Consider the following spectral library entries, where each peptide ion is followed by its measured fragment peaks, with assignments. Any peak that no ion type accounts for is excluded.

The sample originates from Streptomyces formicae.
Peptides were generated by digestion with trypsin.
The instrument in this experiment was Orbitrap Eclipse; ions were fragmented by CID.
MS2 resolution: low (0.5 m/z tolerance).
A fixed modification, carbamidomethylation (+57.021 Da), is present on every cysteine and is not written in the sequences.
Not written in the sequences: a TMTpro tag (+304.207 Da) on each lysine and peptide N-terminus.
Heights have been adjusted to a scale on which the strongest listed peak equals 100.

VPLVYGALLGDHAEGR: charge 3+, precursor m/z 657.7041
741.34 [100] (y7)
502.77 [86] (b7(2+))
467.26 [75] (b6(2+))
713.48 [50] (b4)
854.35 [50] (y8)
870.45 [36] (b14(2+))
614.39 [28] (b3)
559.35 [27] (b8(2+))
742.28 [24] (y7 iso1)
629.69 [23] (y12(2+))
1004.55 [18] (b7)
569.28 [16] (y5)
404.28 [14] (b1)
684.34 [14] (y6)
1095.47 [12] (y11)
967.48 [10] (y9)
432.18 [10] (y4)
427.67 [10] (y8(2+))
1117.76 [9] (b8)
714.38 [9] (b4 iso1)
855.16 [9] (y8 iso1)
551.31 [8] (y5-H2O)
723.36 [8] (y7-H2O)
770.42 [8] (b12(2+))
548.30 [8] (y11(2+))
232.20 [7] (y2)
484.72 [7] (y9(2+))
876.45 [7] (b5)
805.87 [7] (b13(2+))
Chance of being right: 99%

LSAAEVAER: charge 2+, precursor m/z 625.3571
616.37 [100] (precursor-H2O(2+))
776.38 [69] (b5)
1075.58 [64] (b8)
832.39 [58] (y8)
474.22 [54] (y4)
418.28 [38] (b1)
875.46 [27] (b6)
946.52 [25] (b7)
603.28 [21] (y5)
647.46 [15] (b4)
745.41 [12] (y7)
390.37 [9] (a1)
576.32 [9] (b3)
358.17 [8] (y3-NH3)
1076.52 [8] (b8 iso1)
Chance of being right: 99%

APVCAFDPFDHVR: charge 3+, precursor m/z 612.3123
770.42 [100] (y6)
385.58 [96] (y6(2+))
572.37 [68] (b3)
1065.47 [51] (b7)
885.42 [44] (y7)
376.27 [38] (b1)
803.47 [37] (b5)
771.36 [36] (y6 iso1)
1032.51 [27] (y8)
732.42 [27] (b4)
443.24 [23] (y7(2+))
1066.50 [21] (b7 iso1)
526.24 [18] (y4)
552.16 [18] (y9(2+))
886.42 [17] (y7 iso1)
632.22 [15] (y10(2+))
516.74 [15] (y8(2+))
1103.53 [14] (y9)
950.52 [13] (b6)
673.33 [12] (y5)
573.29 [11] (b3 iso1)
1033.50 [11] (y8 iso1)
411.25 [10] (y3)
831.36 [9] (b12(2+))
804.36 [6] (b5 iso1)
781.35 [6] (b11(2+))
1104.51 [5] (y9 iso1)
1263.48 [5] (y10)
377.20 [4] (b1 iso1)
Chance of being right: 99%